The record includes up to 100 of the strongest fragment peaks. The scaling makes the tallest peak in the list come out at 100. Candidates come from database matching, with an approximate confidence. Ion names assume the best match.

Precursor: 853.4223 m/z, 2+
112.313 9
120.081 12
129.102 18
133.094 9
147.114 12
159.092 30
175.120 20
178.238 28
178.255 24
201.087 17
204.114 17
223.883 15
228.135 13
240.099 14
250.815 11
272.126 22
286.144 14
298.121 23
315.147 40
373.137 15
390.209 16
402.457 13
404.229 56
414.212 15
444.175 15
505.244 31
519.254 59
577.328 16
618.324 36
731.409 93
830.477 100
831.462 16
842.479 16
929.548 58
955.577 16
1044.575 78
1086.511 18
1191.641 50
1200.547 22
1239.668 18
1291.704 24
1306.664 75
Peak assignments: y1 +R = 175.12, y4 +TAG = 404.23, y5 +D = 519.25, y6 +V = 618.32, y7 +L = 731.41, y8 +V = 830.48, y9 +V = 929.55, y10 +D = 1044.58, y11 +F = 1191.64, y12 +D = 1306.66, b3 +AAE = 272.13, AE internal = 201.09, EQD internal = 373.14, AEQD internal = 444.18, imm F = 120.08
Matches: {"AAEQDFDVVLVDTAGR": "99%"}
Modifications: none; Formula: C73H116N20O27; Error: -1.1 ppm; Share of listed intensity explained: 59%; Cleavages seen: 11 of 15; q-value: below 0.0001; Measured neutral mass: 1704.830 Da

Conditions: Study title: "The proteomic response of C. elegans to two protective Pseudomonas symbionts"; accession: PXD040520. Species: Caenorhabditis elegans. Sample details: material: whole body; genotype: wild type; treatment: Pseudomonas lurida MYb11; time: 12 h post L4 (young adult); medium: peptone-free medium plates. The peptides result from digestion with trypsin. Instrument and fragmentation method: Orbitrap Fusion Lumos, HCD.